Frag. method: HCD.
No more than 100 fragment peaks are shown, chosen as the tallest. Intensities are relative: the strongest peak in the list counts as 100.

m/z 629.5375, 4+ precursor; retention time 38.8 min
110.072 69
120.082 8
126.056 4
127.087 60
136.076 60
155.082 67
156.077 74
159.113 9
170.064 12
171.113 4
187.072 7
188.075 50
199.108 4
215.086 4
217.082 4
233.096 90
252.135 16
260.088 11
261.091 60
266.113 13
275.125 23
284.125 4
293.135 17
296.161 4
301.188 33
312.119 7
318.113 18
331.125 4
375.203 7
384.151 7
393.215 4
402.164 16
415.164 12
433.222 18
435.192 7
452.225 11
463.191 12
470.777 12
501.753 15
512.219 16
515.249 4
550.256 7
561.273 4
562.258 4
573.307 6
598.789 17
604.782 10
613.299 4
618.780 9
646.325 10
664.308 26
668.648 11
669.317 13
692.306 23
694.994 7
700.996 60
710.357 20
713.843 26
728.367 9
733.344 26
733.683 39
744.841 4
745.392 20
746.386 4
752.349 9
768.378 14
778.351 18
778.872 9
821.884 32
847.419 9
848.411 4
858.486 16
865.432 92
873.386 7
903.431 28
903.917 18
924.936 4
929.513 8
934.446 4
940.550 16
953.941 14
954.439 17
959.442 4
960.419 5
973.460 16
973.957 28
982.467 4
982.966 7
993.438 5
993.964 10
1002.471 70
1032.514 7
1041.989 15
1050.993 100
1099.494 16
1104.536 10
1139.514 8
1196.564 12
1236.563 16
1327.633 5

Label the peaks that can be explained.
y1 +H = 156.077, y2 +H = 293.135, y3^3 +L = 136.076, y7 = 768.378, y8 +P = 865.432, y8^2 = 433.222, y9 +H = 1002.471, y9^2 = 501.753, y11 +GH = 1196.564, y11^2 = 598.789, y12 +M = 1327.633, y12^2 = 664.308, y13^2 +V = 713.843, y14^2 +E = 778.351, y15^2 +S = 821.884, y17^2 +TY = 953.941, y18^3 +P = 668.648, y19^2 +P = 1050.993, y19^3 = 700.996, y20^2 +P = 1099.494, y20^3 = 733.344, y21^3 +G = 752.349, b2 +ME = 261.091, b3 +G = 318.113, b4 +P = 415.164, b5 +P = 512.219, b8 +PTY = 873.386, b9 +S = 960.419, y2-H2O = 275.125, y8-H2O = 847.419, y10-H2O^2 = 561.273, y18-H2O^2 = 993.438, y19-H2O^2 = 1041.989, b7-H2O = 692.306, a2 = 233.096, int. GP-CO = 127.087, int. GP = 155.082, int. PT-CO = 171.113, int. EG = 187.072, int. PT = 199.108, int. SE = 217.082, int. GPP = 252.135, int. EGP-H2O = 266.113, int. EGP = 284.125, int. PPT = 296.161, int. PPPT = 393.215, int. MGHH = 463.191, int. PGASFL = 573.307, imm H = 110.072, imm F = 120.082, y20^3 isotope = 733.683, y17^2 isotope = 954.439

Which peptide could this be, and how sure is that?
1. MEGPPPTYSEVMGHHPGASFLHH (very strong)

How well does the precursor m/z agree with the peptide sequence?
The deviation from the calculated m/z of 629.5375 is 0.0 ppm.

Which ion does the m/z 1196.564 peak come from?
You are looking at y11 at m/z 1196.564, which corresponds to the last 11 residues (GHHPGASFLHH), charge 1+.